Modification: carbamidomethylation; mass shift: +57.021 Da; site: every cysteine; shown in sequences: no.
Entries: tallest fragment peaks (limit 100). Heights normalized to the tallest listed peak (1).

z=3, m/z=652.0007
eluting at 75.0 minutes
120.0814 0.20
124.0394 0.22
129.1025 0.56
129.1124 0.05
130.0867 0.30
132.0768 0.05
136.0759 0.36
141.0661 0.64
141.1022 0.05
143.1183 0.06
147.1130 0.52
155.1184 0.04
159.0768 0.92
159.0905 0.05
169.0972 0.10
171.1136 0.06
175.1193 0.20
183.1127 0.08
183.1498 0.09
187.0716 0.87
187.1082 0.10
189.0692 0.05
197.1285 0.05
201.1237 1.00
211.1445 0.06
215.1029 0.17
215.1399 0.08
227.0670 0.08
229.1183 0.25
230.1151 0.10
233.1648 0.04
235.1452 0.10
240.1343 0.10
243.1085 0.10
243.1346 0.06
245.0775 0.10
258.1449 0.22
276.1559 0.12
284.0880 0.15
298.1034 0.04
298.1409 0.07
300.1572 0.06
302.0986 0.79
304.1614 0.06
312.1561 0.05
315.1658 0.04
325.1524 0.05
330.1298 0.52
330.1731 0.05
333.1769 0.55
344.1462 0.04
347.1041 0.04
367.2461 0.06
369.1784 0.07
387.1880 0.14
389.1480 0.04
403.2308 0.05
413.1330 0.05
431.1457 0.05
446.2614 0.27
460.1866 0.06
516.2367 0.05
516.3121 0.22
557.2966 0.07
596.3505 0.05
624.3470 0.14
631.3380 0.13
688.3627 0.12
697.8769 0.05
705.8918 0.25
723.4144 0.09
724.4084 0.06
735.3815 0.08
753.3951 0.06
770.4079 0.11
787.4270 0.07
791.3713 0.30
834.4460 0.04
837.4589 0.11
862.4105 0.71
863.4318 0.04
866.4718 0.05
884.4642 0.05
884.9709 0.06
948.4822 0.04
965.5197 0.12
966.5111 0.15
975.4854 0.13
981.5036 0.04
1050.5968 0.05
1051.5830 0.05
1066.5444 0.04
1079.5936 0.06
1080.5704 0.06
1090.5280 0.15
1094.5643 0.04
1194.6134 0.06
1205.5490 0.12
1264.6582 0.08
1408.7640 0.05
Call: GEDIEPLRQEVNQLGEK 99%
From protein: Serine--tRNA ligase (serS, B4EV93)
Precursor neutral mass: 1952.980 Da
Fragment assignments:
y1 147.1130
y2 276.1559
y3 333.1769
y4 446.2614
y6 688.3627
y7 787.4270
y12++ 705.8918
y13++ 770.4079
y15++ 884.4642
b2 187.0716
b3 302.0986
y1-H2O 129.1025
y1-NH3 130.0867
y2-H2O 258.1449
y3-H2O 315.1658
y5-NH3 557.2966
b3-H2O 284.0880
a2 159.0768
int LGE 300.1572
int PLR 367.2461
int PLRQE 624.3470
int PLRQEV 723.4144
imm R 129.1124
y15++ 13C 884.9709
Further peaks fit a co-eluting peptide: VDDIACDLVER, charge 2, m/z 652.81; its peaks: y1 175.1193, b2 215.1029, y2 304.1614, b3 330.1298, y3 403.2308, y4 516.3121, y5 631.3380, y6 791.3713, y7 862.4105, y9 1090.5280, y10 1205.5490

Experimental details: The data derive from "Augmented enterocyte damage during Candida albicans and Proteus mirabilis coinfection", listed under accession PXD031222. Species in the dataset: Candida albicans and Proteus mirabilis HI4320. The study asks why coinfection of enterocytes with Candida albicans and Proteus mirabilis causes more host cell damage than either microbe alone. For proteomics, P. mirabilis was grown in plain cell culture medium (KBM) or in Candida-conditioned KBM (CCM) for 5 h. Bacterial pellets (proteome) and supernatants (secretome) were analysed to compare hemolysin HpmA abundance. The sample: strain: HI4320; medium: KBM cell culture medium; treatment: none (unconditioned medium); time: 5 h. The sample was digested using trypsin. These spectra were measured on Q Exactive HF.